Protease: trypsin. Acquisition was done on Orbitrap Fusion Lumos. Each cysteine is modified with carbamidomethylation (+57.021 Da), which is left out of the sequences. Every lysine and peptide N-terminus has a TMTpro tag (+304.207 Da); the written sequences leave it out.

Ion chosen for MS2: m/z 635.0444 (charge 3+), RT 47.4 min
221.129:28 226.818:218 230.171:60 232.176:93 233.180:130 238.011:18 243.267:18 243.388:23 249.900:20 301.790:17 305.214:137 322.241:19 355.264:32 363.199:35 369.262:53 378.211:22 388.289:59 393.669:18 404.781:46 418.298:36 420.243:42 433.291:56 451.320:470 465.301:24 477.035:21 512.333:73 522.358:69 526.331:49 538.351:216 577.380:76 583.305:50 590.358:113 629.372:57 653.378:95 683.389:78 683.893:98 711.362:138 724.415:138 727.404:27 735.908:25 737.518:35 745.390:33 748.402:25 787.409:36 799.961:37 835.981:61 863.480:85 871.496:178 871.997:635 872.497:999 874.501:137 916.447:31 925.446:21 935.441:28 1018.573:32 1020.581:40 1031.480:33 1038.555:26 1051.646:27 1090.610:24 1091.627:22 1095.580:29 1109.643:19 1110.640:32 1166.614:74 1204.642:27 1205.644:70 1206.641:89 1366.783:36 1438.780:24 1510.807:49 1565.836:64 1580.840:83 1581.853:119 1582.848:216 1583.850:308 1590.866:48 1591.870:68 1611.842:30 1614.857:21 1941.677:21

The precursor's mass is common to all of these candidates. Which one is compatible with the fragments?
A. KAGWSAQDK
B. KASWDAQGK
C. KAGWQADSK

Option C. Matched b and y ion counts: 10 for A, 6 for B and 15 for C.

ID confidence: confident
Assignments: 305.21 (intact tag), 369.26 (b1²⁺), 404.78 (b2²⁺), 433.29 (b3²⁺), 451.32 (y1), 526.33 (b4²⁺), 538.35 (y2), 590.36 (b5²⁺), 629.37 (prec-NH3³⁺), 653.38 (y3), 683.39 (b7²⁺), 683.89 (b7²⁺ 13C), 724.42 (y4), 737.52 (b1), 1038.56 (y6), 1051.65 (b4), 1095.58 (y7), 1166.61 (y8)